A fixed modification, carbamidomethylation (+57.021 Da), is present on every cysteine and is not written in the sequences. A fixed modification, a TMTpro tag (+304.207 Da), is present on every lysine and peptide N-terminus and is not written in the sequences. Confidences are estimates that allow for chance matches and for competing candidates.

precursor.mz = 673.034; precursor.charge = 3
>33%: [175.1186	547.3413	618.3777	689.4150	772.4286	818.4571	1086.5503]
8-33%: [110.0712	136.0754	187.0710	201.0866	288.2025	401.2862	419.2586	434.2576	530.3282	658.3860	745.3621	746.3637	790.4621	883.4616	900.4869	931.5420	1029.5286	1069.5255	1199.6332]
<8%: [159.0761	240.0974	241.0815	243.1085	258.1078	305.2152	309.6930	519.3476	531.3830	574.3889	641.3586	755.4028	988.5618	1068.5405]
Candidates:
- EIAAELGEQNQELIR (99%)
Monoisotopic mass: 2016.0812 Da | Backbone bonds with an ion: 14 of 14 | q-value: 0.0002 | Source protein: Nucleolar protein 9 (NOP9, Q86U38) | Measured neutral mass: 2016.080 Da | Residues the ladder does not order: none
Peak labels:
159.0761: internal GE-CO
175.1186: y1
187.0710: internal GE
201.0866: internal AE
240.0974: internal EQ-H2O
243.1085: internal QN
258.1078: internal EQ
288.2025: y2
305.2152: cleaved tag
401.2862: y3
434.2576: b1
519.3476: a2
530.3282: y4
547.3413: b2
618.3777: b3
641.3586: y5-NH3
658.3860: y5
689.4150: b4
755.4028: y6-NH3
772.4286: y6
790.4621: a5
818.4571: b5
883.4616: y7-NH3
900.4869: y7
931.5420: b6
988.5618: b7
1029.5286: y8
1068.5405: y9-H2O
1069.5255: y9-NH3
1086.5503: y9
1199.6332: y10

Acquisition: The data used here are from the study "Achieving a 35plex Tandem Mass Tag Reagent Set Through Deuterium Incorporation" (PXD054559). The origin of the sample is Homo sapiens. The protein sample was treated with trypsin for digestion. MS/MS fragmentation: HCD.